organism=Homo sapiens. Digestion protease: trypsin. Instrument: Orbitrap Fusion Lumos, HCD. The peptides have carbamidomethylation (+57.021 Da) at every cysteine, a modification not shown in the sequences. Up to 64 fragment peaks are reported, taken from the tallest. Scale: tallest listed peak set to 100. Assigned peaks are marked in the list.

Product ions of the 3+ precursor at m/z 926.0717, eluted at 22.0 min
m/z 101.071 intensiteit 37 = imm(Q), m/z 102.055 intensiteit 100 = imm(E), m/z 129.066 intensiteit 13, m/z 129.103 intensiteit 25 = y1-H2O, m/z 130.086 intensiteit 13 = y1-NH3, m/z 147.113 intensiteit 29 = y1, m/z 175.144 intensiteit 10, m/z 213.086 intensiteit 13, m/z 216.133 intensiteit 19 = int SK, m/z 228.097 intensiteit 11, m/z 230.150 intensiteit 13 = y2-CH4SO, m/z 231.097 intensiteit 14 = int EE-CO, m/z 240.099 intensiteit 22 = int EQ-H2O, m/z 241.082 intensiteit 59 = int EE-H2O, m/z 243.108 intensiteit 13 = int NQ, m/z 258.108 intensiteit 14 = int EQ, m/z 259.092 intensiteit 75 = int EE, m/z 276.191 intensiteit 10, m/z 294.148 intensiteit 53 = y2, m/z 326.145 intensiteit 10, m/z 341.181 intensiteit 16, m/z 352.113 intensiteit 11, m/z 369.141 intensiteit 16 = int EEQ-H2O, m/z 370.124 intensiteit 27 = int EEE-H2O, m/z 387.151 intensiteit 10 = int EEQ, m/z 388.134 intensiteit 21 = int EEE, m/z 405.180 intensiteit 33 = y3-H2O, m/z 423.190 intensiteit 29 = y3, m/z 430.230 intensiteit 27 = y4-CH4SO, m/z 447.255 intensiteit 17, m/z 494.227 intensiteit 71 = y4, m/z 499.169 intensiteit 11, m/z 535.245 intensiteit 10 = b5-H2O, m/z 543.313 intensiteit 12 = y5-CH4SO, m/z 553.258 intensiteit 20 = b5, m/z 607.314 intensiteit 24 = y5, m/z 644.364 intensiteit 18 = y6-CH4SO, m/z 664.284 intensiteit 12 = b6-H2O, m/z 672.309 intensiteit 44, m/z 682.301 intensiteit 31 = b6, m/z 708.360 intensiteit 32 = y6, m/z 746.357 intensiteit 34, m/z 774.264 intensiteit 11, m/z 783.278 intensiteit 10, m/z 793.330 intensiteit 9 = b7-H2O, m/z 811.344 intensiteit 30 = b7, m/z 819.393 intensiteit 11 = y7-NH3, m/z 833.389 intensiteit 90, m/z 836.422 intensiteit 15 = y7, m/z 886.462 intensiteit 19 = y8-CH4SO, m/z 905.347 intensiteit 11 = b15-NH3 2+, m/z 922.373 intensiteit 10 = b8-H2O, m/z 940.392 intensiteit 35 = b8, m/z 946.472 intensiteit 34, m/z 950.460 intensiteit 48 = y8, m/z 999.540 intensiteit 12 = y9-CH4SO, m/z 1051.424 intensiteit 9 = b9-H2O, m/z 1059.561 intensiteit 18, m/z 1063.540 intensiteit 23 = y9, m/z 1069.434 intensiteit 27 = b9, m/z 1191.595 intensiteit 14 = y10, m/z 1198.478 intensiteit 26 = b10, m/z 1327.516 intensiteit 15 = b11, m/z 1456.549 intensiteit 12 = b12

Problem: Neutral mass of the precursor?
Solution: Neutral mass = 3 × (m/z − 1.00728) = 2775.193 Da.

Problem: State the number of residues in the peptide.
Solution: 23 residues long.

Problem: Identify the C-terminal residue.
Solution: K = lysine.

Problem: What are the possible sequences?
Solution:
* [-17.0265]-QPSKEEEEEEEEEQLNQTLAEM[+15.9949]K 0.99

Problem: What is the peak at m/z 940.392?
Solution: m/z 940.392 corresponds to b8, i.e. the first 8 residues (QPSKEEEE), charge 1+.

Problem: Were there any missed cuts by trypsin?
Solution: After K4; 1 in total.